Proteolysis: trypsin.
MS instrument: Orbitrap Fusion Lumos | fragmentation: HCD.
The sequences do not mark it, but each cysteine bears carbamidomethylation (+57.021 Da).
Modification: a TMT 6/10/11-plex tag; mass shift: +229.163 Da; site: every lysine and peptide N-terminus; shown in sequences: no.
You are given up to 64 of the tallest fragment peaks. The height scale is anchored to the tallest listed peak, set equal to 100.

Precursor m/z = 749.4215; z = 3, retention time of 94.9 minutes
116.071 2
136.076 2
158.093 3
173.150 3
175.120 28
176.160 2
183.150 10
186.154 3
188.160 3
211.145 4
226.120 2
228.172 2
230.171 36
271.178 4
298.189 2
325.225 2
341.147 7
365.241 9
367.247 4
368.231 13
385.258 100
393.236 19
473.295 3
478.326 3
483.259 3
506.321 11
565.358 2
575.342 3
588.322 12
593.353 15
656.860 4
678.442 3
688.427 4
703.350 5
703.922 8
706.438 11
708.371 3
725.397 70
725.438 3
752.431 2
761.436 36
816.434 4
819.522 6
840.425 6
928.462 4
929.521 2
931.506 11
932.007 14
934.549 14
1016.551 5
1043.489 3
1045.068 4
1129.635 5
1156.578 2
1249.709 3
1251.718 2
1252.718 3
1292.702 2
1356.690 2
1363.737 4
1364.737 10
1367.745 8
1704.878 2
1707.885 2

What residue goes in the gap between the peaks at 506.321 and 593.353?
A difference of 87.032 is observed; it matches serine (S), residue mass 87.032.

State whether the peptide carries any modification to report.
The answer is no.

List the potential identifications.
YLSLIDKDDPQDPIR
Confidence: 99%
Alternative assignments: none close

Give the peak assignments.
y3 (385.258), y6 (725.397), tag ion (230.171), b9^2 (761.436), y1 (175.120), b1 (393.236), b3 (593.353), b12^2 iso1 (932.007), b6 (934.549), y3-NH3 (368.231), internal-DKD (588.322), b2 (506.321), b12^2 (931.506), b4 (706.438), internal-PI-CO (183.150), a1 (365.241), b8^2 (703.922), internal-DPQ (341.147), b5 (819.522), y7 (840.425), internal-DKDD (703.350), y3-H2O (367.247), internal-PI (211.145), y2-NH3 (271.178), y9^2 (656.860), b4-H2O (688.427), a2 (478.326), y4-NH3 (483.259), a4 (678.442), y1-NH3 (158.093), y6-NH3 (708.371), b3-H2O (575.342), internal-DK (473.295), imm(Y) (136.076), internal-PQ (226.120), b9-H2O^2 (752.431), a3 (565.358)

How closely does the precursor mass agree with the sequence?
The m/z calculates to 749.4193, so the error is +3.0 ppm.